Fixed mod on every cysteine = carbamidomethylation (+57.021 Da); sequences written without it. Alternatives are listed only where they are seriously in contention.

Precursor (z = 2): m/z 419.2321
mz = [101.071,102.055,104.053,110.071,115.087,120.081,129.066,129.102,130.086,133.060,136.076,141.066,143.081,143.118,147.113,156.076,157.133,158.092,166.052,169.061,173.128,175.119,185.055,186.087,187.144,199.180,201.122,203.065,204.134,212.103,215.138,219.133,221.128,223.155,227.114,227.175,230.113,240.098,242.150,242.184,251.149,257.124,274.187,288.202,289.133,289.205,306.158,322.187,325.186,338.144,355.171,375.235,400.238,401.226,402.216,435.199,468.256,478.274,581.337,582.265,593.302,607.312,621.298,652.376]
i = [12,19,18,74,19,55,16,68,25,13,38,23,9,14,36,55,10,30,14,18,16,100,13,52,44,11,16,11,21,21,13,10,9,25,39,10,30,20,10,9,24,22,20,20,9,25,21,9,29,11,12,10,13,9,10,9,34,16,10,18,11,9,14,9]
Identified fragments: 156.076 is y1 +H; 227.114 is y2 +A; 355.171 is y3 +Q; 468.256 is y4 +L; 581.337 is y5 +L; 652.376 is y6 +A; 186.087 is b2 +AN; 257.124 is b3 +A; 338.144 is y3-NH3; 169.061 is b2-NH3; 240.098 is b3-NH3; 158.092 is a2; 101.071 is immonium Q; 110.071 is immonium H
Candidates:
1. ANALLQAH (prob. 99%)
Elemental formula: C36H60N12O11
Theoretical neutral mass: 836.4505 Da
Mass error: -1.0 ppm
Cleavages seen: 6 of 7
Neutral mass: 836.450 Da
Peptide ends: one end was not made by the enzyme
Order not shown by the fragments: A1-N2

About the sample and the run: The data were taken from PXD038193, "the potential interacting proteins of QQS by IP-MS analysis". Species sampled: Arabidopsis thaliana. Experimental condition: material: anthers; time: flower stage 12-15; genotype: QQS overexpression (35S:QQS-GFP); extract: anti-GFP immunoprecipitation. Digestion of the proteins employed trypsin. Instrument and fragmentation method: LTQ, HCD.